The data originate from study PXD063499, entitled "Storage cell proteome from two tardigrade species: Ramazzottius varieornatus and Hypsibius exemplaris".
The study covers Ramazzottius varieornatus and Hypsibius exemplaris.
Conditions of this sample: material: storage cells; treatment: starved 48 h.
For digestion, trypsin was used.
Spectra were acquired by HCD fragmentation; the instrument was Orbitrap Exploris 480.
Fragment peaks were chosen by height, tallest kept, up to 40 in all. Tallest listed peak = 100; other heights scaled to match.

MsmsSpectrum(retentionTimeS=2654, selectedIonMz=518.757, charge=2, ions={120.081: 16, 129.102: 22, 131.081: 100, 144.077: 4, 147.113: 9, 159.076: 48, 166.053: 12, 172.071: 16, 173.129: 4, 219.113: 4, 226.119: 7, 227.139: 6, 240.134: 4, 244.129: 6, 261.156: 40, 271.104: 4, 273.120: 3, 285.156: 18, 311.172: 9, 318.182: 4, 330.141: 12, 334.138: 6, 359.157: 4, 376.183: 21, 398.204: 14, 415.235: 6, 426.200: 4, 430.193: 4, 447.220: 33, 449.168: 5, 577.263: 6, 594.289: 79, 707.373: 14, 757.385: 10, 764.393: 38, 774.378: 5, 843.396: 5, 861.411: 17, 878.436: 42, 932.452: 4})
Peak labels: {"147.113": "y1 +K", "261.156": "y2 +N", "376.183": "y3 +D", "447.220": "y4 +A", "594.289": "y5 +F", "707.373": "y6 +L", "764.393": "y7 +G", "878.436": "y8 +N", "159.076": "b2 +SA", "273.120": "b3 +N", "330.141": "b4 +G", "129.102": "y1-H2O", "244.129": "y2-NH3", "359.157": "y3-NH3", "430.193": "y4-NH3", "577.263": "y5-NH3", "861.411": "y8-NH3", "932.452": "y9-NH3", "426.200": "b5-NH3", "131.081": "a2", "144.077": "int(NG-CO)", "172.071": "int(NG)", "219.113": "int(FA)", "285.156": "int(NGL)", "318.182": "int(GLF)", "334.138": "int(FAD)", "120.081": "immonium F"}
Leading candidate: SANGLFADNK
ID confidence: secure
Cleavages seen: 8 of 9
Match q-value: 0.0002
Taxon: Ramazzottius varieornatus
Measured neutral mass: 1035.499 Da
Residues the ladder does not order: S1-A2